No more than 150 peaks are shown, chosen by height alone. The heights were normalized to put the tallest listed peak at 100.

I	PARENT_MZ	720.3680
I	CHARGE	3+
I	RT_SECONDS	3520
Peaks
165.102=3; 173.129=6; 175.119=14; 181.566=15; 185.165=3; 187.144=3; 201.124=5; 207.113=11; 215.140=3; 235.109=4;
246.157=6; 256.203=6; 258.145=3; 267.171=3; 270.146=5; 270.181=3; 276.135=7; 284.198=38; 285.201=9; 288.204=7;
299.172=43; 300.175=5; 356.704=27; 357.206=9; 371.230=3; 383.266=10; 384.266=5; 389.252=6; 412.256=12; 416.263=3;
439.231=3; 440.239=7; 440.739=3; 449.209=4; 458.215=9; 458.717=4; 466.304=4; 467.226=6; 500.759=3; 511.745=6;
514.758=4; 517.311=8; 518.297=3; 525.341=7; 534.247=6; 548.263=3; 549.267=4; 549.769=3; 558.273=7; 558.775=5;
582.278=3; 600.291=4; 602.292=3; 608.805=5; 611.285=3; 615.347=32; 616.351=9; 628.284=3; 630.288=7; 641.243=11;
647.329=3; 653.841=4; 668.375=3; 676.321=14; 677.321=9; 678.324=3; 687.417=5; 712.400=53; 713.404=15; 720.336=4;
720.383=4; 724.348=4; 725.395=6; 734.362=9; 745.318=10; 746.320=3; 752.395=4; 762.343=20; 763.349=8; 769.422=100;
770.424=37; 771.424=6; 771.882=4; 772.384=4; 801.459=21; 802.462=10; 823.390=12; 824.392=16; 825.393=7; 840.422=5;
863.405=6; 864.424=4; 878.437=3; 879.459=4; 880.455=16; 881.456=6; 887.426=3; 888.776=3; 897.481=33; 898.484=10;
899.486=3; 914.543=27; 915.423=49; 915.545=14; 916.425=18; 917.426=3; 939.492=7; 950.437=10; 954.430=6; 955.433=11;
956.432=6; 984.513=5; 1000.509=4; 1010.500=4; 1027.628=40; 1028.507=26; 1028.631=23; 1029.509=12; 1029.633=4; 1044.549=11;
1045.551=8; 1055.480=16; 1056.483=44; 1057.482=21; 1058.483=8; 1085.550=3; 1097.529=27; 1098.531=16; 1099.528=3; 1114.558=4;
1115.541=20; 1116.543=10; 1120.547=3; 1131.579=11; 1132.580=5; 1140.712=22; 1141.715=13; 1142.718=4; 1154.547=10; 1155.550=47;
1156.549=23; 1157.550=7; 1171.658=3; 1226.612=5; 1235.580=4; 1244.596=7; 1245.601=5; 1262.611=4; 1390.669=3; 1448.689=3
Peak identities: y1 (175.119) | y2 (288.204) | y3 (389.252) | y4 (518.297) | y5 (615.347) | y6 (712.400) | y6++ (356.704) | y7 (769.422) | y8 (897.481) | y9 (1044.549) | y10 (1131.579) | b2 (201.124) | b4 (467.226) | b5 (630.288) | b6 (745.318) | b7 (915.423) | b7++ (458.215) | b8 (1028.507) | b8++ (514.758) | b9 (1115.541) | b9++ (558.273) | b10 (1262.611) | b11 (1390.669) | b12++ (724.348) | y5-H2O++ (299.172) | y7-NH3 (752.395) | y8-NH3 (880.455) | y8-H2O++ (440.239) | y10-NH3 (1114.558) | b8-H2O (1010.500) | b9-H2O (1097.529) | b9-H2O++ (549.267) | b10-H2O (1244.596) | a2 (173.129) | a4 (439.231) | a5 (602.292) | a7 (887.426) | a8 (1000.509) | internal-TL-CO (187.144) | internal-SF-CO (207.113) | internal-TL (215.140) | internal-SF (235.109) | internal-K[Acetyl]L-CO (256.203) | internal-FQ (276.135) | internal-K[Acetyl]L (284.198) | internal-K[Acetyl]LS (371.230) | internal-K[Acetyl]L M+1 (285.201) | y6++ M+1 (357.206) | y8-H2O++ M+1 (440.739) | b7++ M+1 (458.717) | b9-H2O++ M+1 (549.769) | b9++ M+1 (558.775) | y5 M+1 (616.351) | y6 M+1 (713.404) | b6 M+1 (746.320) | y7 M+1 (770.424) | y7 M+2 (771.424) | y8-NH3 M+1 (881.456) | y8 M+1 (898.484) | y8 M+2 (899.486) | b7 M+1 (916.425) | b7 M+2 (917.426) | b8 M+1 (1029.509) | y9 M+1 (1045.551) | b9-H2O M+1 (1098.531) | b9-H2O M+2 (1099.528) | b9 M+1 (1116.543) | y10 M+1 (1132.580) | b10-H2O M+1 (1245.601)
Rank 1: SLEHYDK[Acetyl]LSFQGPPETLR (confident, 99%)
Modified residues: acetylation on K7; Elemental formula: C97H147N25O31; Monoisotopic mass: 2158.0695 Da; Precursor mass error: +5.9 ppm; Bonds covered: 15 of 17; Observed mass: 2158.082 Da

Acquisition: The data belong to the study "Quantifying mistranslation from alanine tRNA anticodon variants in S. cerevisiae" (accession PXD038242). The sample was prepared from Saccharomyces cerevisiae. Conditions of this sample: material: cells; medium: medium lacking leucine and uracil. The protease used was trypsin. Fragmentation: HCD; instrument: Orbitrap Eclipse.